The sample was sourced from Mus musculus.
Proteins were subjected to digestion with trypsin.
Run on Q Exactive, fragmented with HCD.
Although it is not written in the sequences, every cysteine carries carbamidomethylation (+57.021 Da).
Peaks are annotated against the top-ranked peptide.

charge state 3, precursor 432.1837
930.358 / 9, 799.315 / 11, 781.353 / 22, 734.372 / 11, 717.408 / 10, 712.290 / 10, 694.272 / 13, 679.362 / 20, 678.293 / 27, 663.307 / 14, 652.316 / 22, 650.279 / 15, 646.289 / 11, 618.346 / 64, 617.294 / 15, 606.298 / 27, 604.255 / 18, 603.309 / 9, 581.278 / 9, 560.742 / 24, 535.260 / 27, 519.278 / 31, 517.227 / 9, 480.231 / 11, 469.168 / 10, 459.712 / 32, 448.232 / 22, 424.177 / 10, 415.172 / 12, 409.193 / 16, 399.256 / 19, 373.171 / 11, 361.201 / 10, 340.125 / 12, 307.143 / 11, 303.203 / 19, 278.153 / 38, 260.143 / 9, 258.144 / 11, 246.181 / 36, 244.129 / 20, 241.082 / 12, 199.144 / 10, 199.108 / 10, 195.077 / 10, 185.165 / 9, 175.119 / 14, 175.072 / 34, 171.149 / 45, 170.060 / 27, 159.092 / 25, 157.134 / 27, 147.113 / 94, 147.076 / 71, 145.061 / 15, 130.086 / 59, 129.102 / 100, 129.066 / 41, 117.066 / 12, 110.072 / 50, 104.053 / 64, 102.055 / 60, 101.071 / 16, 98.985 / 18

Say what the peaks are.
mz,ion
129.102,y1-H2O
147.113,y1
147.076,a2
104.053,imm M
102.055,imm E
130.086,y1-NH3
110.072,imm H
278.153,y2
175.072,b2
459.712,y8²⁺
560.742,y10²⁺
652.316,y6
781.353,y7
244.129,internal ATA
604.255,y11²⁺
409.193,y3
340.125,internal SDH
480.231,y4
373.171,internal EATA
469.168,internal SDHE
581.278,y5
517.227,y9²⁺
260.143,y2-H2O

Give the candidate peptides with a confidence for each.
SSSDHEATAMMK, 0.90